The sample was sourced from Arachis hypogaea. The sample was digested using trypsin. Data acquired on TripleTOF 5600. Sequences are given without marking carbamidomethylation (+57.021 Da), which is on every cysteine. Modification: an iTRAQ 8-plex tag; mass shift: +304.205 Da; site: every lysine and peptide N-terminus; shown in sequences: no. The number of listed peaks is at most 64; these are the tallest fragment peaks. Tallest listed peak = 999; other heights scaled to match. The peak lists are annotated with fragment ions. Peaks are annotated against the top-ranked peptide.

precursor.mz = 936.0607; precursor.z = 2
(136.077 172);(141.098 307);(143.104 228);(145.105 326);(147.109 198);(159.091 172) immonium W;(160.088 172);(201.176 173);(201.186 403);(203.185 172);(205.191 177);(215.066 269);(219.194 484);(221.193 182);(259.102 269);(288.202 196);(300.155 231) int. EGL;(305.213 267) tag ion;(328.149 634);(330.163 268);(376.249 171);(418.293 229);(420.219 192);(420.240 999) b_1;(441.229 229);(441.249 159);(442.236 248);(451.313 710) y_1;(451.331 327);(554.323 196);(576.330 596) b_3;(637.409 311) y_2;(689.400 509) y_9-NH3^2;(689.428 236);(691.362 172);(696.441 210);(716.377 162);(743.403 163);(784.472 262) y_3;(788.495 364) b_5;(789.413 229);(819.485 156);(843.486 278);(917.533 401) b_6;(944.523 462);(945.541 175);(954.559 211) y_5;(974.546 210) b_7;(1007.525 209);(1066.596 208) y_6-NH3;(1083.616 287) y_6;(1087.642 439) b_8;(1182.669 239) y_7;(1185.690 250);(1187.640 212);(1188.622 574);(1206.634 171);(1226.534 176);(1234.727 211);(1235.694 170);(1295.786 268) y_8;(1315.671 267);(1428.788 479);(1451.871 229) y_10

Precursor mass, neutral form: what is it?
M = (m/z − 1.00728) × 2 = 1870.107 Da.

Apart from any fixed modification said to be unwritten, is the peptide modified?
The answer is no.

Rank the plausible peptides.
  DGVLVEGLFWK: 99%

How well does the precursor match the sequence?
By calculation the m/z is 936.0480, which means an error of +13.6 ppm.